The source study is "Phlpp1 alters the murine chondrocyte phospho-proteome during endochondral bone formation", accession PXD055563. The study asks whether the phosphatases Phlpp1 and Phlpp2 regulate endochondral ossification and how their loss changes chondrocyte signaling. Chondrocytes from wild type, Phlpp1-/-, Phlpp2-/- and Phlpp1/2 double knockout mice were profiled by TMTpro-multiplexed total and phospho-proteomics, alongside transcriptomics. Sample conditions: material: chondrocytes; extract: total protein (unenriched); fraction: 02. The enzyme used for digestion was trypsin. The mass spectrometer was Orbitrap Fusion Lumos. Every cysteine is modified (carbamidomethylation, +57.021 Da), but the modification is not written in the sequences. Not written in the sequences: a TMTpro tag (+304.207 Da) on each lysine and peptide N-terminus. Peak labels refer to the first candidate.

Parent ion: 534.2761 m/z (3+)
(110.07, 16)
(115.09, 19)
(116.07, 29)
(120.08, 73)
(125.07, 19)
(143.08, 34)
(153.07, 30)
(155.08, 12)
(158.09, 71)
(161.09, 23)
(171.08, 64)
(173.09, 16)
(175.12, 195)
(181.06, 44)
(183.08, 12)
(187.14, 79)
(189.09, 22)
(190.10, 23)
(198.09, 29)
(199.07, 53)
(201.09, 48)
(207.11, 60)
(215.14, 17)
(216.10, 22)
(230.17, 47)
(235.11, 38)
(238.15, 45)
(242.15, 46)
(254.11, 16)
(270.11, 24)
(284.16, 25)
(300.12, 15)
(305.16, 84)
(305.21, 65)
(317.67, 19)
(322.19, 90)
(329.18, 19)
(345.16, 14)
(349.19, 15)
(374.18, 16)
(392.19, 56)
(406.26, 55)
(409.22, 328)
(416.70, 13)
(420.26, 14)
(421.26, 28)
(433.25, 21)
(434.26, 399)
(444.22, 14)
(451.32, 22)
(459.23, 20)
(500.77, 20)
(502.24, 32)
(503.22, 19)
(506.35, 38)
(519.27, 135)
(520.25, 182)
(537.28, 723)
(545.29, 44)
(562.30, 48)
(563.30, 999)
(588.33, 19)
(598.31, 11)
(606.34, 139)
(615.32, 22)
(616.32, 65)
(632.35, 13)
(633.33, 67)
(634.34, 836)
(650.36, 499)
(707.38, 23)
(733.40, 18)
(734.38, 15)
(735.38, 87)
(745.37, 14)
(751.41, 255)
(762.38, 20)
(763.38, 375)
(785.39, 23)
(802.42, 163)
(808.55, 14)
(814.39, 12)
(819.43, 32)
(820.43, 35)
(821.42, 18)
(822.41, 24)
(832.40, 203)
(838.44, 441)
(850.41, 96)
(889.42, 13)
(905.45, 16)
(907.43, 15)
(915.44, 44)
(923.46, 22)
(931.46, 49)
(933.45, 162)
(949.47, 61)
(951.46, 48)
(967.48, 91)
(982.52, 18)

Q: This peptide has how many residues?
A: The peptide is 11 residues long.

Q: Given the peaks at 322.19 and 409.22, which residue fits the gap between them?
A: A difference of 87.03 is observed; it matches serine (S), residue mass 87.03.

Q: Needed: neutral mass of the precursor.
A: Mass (neutral) 1599.806 Da, computed as (m/z − 1.00728) × 3.

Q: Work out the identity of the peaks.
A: y1 +R 175.12, y2 +F 322.19, y3 +S 409.22, y4 +Q 537.28, y5 +L 650.36, y6 +T 751.41, y7 +S 838.44, y8 +E 967.48, b1 +E 434.26, b2 +E 563.30, b3 +A 634.34, b4 +E 763.38, b5 +S 850.41, b6 +T 951.46, y1-NH3 158.09, y2-NH3 305.16, y3-NH3 392.19, y4-H2O 519.27, y4-NH3 520.25, y5-H2O 632.35, y5-NH3 633.33, y6-H2O 733.40, y6-NH3 734.38, y7-H2O 820.43, y7-NH3 821.42, y8-H2O 949.47, b2-H2O 545.29, b3-H2O 616.32, b4-H2O 745.37, b5-H2O 832.40, b6-H2O 933.45, a1 406.26, a3 606.34, a4 735.38, a5 822.41, a6 923.46, int. ST-CO 161.09, int. ST-H2O 171.08, int. EA-CO 173.09, int. EA-H2O 183.08, int. TL-CO 187.14, int. ST 189.09, int. QS-H2O 198.09, int. EA 201.09, int. SF-CO 207.11, int. TL 215.14, int. QS 216.10, int. SF 235.11, int. LQ 242.15, int. LQS 329.18, immonium F 120.08, cleaved tag 305.21

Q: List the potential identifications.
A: EEAESTLQSFR (99%)

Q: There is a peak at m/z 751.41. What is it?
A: Peak m/z 751.41 -> y6: the last 6 residues (TLQSFR), charge 1+.

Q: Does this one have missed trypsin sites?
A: Missed cleavages: none.

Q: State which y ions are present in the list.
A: y1, y2, y3, y4, y5, y6, y7 and y8.